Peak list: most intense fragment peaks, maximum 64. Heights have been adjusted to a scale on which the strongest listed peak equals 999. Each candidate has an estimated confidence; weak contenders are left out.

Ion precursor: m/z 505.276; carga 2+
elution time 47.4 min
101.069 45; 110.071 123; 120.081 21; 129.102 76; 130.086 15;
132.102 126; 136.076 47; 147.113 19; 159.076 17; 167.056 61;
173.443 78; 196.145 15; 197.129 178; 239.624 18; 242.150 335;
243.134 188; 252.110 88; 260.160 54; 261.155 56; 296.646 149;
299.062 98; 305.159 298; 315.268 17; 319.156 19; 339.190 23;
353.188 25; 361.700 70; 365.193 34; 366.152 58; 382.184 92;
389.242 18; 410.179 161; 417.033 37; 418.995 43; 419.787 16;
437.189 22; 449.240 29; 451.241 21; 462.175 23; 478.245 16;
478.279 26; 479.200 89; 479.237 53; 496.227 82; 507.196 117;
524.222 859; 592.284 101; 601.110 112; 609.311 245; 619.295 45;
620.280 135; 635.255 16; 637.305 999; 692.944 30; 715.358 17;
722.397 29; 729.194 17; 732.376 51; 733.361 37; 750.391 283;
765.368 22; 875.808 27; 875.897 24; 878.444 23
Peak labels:
m/z 637.31: b6+
m/z 524.22: b5+
m/z 242.15: y2-H2O+
m/z 750.39: b7+
m/z 609.31: a6+
m/z 243.13: y2-NH3+
m/z 410.18: b4+
m/z 620.28: b6-NH3+
m/z 132.10: y1+
m/z 110.07: imm H
m/z 507.20: b5-NH3+
m/z 382.18: a4+
m/z 252.11: internal NH
m/z 496.23: a5+
m/z 366.15: internal NHN
m/z 260.16: y2+
m/z 479.24: internal NHNI
m/z 732.38: b7-H2O+
m/z 619.30: b6-H2O+
m/z 733.36: b7-NH3+
m/z 365.19: internal HNI
m/z 722.40: a7+
m/z 478.28: internal HNIL
m/z 878.44: b8+
m/z 437.19: internal ANHN
m/z 319.16: b6++
m/z 159.08: b2+
Putative peptide: SANHNILQI [almost certain]
Mods: none | Molecular formula: C43H72N14O14 | Theoretical neutral mass: 1008.5352 Da | Bond coverage: 6 of 8

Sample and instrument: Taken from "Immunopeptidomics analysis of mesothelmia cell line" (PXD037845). The sample material stems from Homo sapiens. Sample preparation did not include digestion with a protease. The spectra were recorded on Orbitrap Fusion.